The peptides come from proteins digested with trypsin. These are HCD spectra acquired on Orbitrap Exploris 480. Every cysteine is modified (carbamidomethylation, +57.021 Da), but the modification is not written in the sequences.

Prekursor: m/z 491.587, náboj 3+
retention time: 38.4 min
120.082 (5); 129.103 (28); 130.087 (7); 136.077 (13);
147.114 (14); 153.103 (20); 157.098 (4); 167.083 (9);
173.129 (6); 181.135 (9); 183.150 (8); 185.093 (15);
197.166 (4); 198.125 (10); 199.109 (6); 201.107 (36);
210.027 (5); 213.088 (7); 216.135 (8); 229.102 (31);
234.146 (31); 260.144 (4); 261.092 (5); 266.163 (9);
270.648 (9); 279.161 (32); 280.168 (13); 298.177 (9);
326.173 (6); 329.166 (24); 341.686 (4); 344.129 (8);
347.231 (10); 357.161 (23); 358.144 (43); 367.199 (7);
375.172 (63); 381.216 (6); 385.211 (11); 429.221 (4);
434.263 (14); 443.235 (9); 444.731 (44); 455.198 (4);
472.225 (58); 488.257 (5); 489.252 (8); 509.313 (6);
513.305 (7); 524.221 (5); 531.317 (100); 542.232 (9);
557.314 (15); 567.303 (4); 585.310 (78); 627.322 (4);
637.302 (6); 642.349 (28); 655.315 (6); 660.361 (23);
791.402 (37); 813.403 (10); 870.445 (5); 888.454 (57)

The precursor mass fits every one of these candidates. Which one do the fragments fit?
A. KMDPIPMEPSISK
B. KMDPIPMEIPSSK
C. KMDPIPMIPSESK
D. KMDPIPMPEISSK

Candidate A. The number of matched b and y ions is 16 for A, 14 for B, 12 for C and 13 for D.

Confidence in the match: 0.99
Matched peaks: 531.317 [y(5)]; 585.310 [b(5)]; 375.172 [b(3)]; 472.225 [b(4)]; 888.454 [y(8)]; 444.731 [y(8) 2+]; 358.144 [b(3)-NH3]; 791.402 [y(7)]; 201.107 [internal PM-CO]; 234.146 [y(2)]; 229.102 [internal PM]; 642.349 [y(6)-H2O]; 129.103 [y(1)-H2O]; 357.161 [b(3)-H2O]; 660.361 [y(6)]; 557.314 [a(5)]; 185.093 [internal PS]; 434.263 [y(4)]; 147.114 [y(1)]; 280.168 [internal PSI-H2O]; 385.211 [internal PSIS]; 347.231 [y(3)]; 813.403 [b(7)]; 167.083 [internal PS-H2O]; 298.177 [internal PSI]; 542.232 [internal PMEPS]; 266.163 [y(5) 2+]; 344.129 [internal MDP]; 216.135 [y(2)-H2O]; 513.305 [y(5)-H2O]; 130.087 [y(1)-NH3]; 213.088 [internal DP]; 326.173 [internal DPI]; 655.315 [b(12)-NH3 2+]; 870.445 [y(8)-H2O]; 261.092 [internal ME]; 567.303 [b(5)-H2O]; 260.144 [b(2)]; 455.198 [b(4)-NH3]; 157.098 [internal PS-CO]; 341.686 [b(6) 2+]